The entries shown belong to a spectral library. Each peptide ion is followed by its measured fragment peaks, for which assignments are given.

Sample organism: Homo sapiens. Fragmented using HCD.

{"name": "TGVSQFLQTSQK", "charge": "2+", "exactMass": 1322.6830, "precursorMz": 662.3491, "data": [[120.082,7,"imm(F)"],[129.103,23,"y1-H2O"],[130.087,9,"y1-NH3"],[131.082,6,"a2"],[136.076,13],[147.113,22,"y1"],[159.077,31,"b2"],[175.120,5],[187.108,7,"int(VS)"],[187.145,21],[213.124,15],[216.099,26,"int(SQ)"],[229.117,4],[240.135,5,"b3-H2O"],[244.130,6,"int(GVS)"],[258.146,36,"b3"],[259.105,5],[261.157,12],[275.171,6,"y2"],[310.177,7],[327.167,12,"b4-H2O"],[344.194,5,"y3-H2O"],[345.182,9,"b4"],[360.153,6],[362.206,25,"y3"],[363.167,6,"int(SQF)"],[389.218,6,"int(QFL)"],[399.163,5],[438.205,5],[455.228,7,"b5-H2O"],[463.253,40,"y4"],[473.237,6,"b5"],[533.785,5,"y9++"],[547.815,6],[573.304,8,"y5-H2O"],[574.288,12,"y5-NH3"],[591.312,32,"y5"],[620.306,6,"b6"],[622.354,6],[628.307,6],[653.348,11,"precursor-H2O++"],[654.340,6],[685.331,6],[704.397,57,"y6"],[715.378,5,"b7-H2O"],[723.405,11],[768.435,19],[794.444,29],[799.377,5],[807.370,5],[835.415,5],[851.466,77,"y7"],[907.523,5],[962.502,17,"b9"],[964.547,19],[979.525,22,"y8"],[1048.556,6,"y9-H2O"],[1049.533,12,"b10"],[1062.564,5],[1065.595,8],[1066.558,100,"y9"],[1094.623,13],[1110.461,20],[1165.628,5,"y10"]]}
Match probability: 0.99

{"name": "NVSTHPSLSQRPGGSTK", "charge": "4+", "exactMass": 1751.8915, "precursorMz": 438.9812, "data": [[110.072,71,"imm(H)"],[110.079,4],[111.264,4],[127.087,14],[129.103,35,"y1-H2O"],[130.087,19,"y1-NH3"],[136.076,4],[138.066,4],[141.103,20],[147.113,17,"y1"],[157.098,9,"int(PS-CO)"],[157.134,22],[167.082,9,"int(PS-H2O)"],[169.098,21],[173.129,11],[175.119,12],[185.093,14,"int(PS)"],[185.129,11],[186.124,80,"a2"],[195.088,10],[199.108,4],[214.119,10,"b2"],[225.099,13],[235.119,11,"int(HP)"],[239.111,12],[264.110,26],[280.166,4],[282.120,12],[284.010,12],[290.126,21],[308.135,15,"int(STH-H2O)"],[326.147,11,"int(STH)"],[387.215,14],[390.721,5],[399.552,4],[405.556,19,"y12+++"],[445.059,11],[445.238,11],[451.241,14,"y13+++"],[459.246,30,"y9++"],[506.775,4],[510.761,11],[513.934,10,"y15+++"],[514.728,5],[515.232,5],[515.786,16,"y10++"],[531.795,32],[543.784,9],[546.289,20,"y6"],[550.288,9],[559.300,37,"y11++"],[564.280,4],[580.322,8],[598.822,13,"y12-H2O++"],[607.830,100,"y12++"],[617.288,20],[618.290,30],[667.361,4,"y13-H2O++"],[669.364,12,"int(PSLSQR)"],[789.396,4],[917.478,19,"y9"],[1030.567,6,"y10"],[1040.555,4],[1117.600,16,"y11"]]}
Match probability: 0.99

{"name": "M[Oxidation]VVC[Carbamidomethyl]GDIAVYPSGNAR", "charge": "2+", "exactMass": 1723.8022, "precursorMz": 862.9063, "data": [[129.102,21],[147.113,15],[155.118,19],[175.119,19,"y1"],[183.113,9,"b2-CH4SO"],[187.072,13],[219.116,96,"a2"],[247.111,69,"b2"],[248.160,30],[254.150,14],[258.109,11],[260.106,9,"int(VC[Carbamidomethyl])"],[282.182,21,"b3-CH4SO"],[319.198,33],[333.086,25,"int(C[Carbamidomethyl]GD)"],[334.140,27],[346.180,70,"b3"],[358.177,14],[373.208,24],[405.177,11,"int(YPSG)"],[415.199,18],[432.155,19,"int(VC[Carbamidomethyl]GD)"],[469.149,11],[505.262,11],[517.207,15],[544.241,18],[584.278,19,"y6-NH3"],[601.305,100,"y6"],[616.277,13],[715.345,10],[764.369,79,"y7"],[818.380,9],[834.445,17],[835.328,10],[844.425,15],[934.475,71,"y9"],[1047.559,47,"y10"],[1162.591,11,"y11"],[1219.607,47,"y12"],[1379.637,99,"y13"],[1478.707,52,"y14"]]}
Match probability: 0.99

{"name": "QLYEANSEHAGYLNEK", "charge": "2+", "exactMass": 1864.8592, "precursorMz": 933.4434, "data": [[101.072,6,"a1"],[129.067,5,"int(AG)"],[129.103,12,"y1-H2O"],[130.087,7,"y1-NH3"],[136.077,53,"imm(Y)"],[147.114,17,"y1"],[196.146,10],[197.130,23],[214.156,56,"a2"],[224.141,15,"b2-H2O"],[225.124,5,"b2-NH3"],[242.151,34,"b2"],[258.146,12,"y2-H2O"],[276.157,11,"y2"],[293.115,19,"int(YE)"],[360.194,6],[364.152,8,"int(YEA)"],[373.174,7,"y3-NH3"],[387.205,6,"b3-H2O"],[388.188,15,"b3-NH3"],[390.200,26,"y3"],[405.216,18,"b3"],[503.285,17,"y4"],[516.248,10,"b4-H2O"],[517.231,14,"b4-NH3"],[534.258,5,"b4"],[536.286,5],[596.283,7],[631.299,5,"y11++"],[666.350,5,"y5"],[666.817,10,"y12++"],[723.373,23,"y6"],[731.339,8,"y13++"],[794.409,26,"y7"],[812.870,24,"y14++"],[851.383,6,"b15-H2O++"],[851.886,7,"b15-H2O++ isotope"],[869.414,7,"y15++"],[907.419,6],[912.467,5],[915.432,6],[915.926,13],[916.411,17],[916.499,7],[917.497,17],[924.437,39,"precursor-H2O++"],[924.933,100,"precursor-NH3++"],[931.470,24,"y8"],[1055.455,7,"b9-NH3"],[1060.511,9,"y9"],[1105.538,8],[1126.492,7,"b10-NH3"],[1147.545,18,"y10"],[1183.511,5,"b11-NH3"],[1244.564,6,"y11-NH3"],[1261.587,25,"y11"],[1315.598,5,"y12-NH3"],[1332.627,25,"y12"],[1346.576,8,"b12-NH3"],[1444.653,6,"y13-NH3"],[1459.659,6,"b13-NH3"],[1461.671,22,"y13"],[1607.715,5,"y14-NH3"],[1624.734,26,"y14"]]}
Match probability: 0.99